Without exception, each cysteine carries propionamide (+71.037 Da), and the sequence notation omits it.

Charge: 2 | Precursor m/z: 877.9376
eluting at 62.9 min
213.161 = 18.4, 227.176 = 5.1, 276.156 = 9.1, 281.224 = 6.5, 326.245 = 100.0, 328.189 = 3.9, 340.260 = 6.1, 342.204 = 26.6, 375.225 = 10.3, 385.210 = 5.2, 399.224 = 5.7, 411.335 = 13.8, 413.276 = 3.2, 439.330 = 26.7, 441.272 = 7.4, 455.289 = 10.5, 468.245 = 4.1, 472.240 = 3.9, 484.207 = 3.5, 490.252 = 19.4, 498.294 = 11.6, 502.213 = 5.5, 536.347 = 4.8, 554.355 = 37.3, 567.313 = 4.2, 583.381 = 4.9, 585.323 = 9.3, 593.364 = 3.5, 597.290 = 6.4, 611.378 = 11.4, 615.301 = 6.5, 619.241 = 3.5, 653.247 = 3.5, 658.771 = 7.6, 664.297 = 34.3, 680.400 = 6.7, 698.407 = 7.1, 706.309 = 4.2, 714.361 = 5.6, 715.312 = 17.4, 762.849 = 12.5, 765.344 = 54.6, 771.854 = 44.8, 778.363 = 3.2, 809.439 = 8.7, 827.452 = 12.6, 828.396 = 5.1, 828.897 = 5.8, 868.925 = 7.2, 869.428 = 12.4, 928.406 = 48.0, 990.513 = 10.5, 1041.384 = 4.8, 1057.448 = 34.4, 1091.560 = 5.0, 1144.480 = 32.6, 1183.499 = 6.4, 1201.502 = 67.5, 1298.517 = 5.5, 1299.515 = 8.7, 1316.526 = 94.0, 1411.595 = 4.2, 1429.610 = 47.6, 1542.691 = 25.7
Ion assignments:
213.161 → b2
227.176 → IL internal
276.156 → y2
326.245 → b3
340.260 → ILL internal
342.204 → LLD internal
375.225 → y3
399.224 → LLDG internal
411.335 → a4
439.330 → b4
455.289 → ILLD internal
472.240 → y4-H2O
490.252 → y4
536.347 → b5-H2O
554.355 → b5
583.381 → a6
593.364 → b6-H2O
611.378 → b6
658.771 → y11²⁺
664.297 → y5
680.400 → b7-H2O
698.407 → b7
706.309 → y12-H2O²⁺
715.312 → y12²⁺
762.849 → y13-H2O²⁺
765.344 → y6
771.854 → y13²⁺
809.439 → b8-H2O
827.452 → b8
828.396 → y14²⁺
828.897 → y14²⁺ 13C
868.925 → p-H2O²⁺
869.428 → p-NH3²⁺
928.406 → y7
990.513 → b9
1057.448 → y8
1091.560 → b10
1144.480 → y9
1183.499 → y10-H2O
1201.502 → y10
1298.517 → y11-H2O
1299.515 → y11-NH3
1316.526 → y11
1411.595 → y12-H2O
1429.610 → y12
1542.691 → y13
Peptide call: VILLDGSEYTCDVEK
Assignment confidence: confident
PTMs: only the fixed ones | Mass error: +9.2 ppm | Matched intensity: 91% | Cleavages seen: 13 of 14 | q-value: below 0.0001 | Organism: Homo sapiens

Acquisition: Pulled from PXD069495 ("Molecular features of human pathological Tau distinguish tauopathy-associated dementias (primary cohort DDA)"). Sample organism: Homo sapiens. Experimental condition: material: cerebral cortex; clinical group: chronic traumatic encephalopathy; extract: sarkosyl-insoluble fraction. For digestion, trypsin was used. The peptides were measured on timsTOF Pro.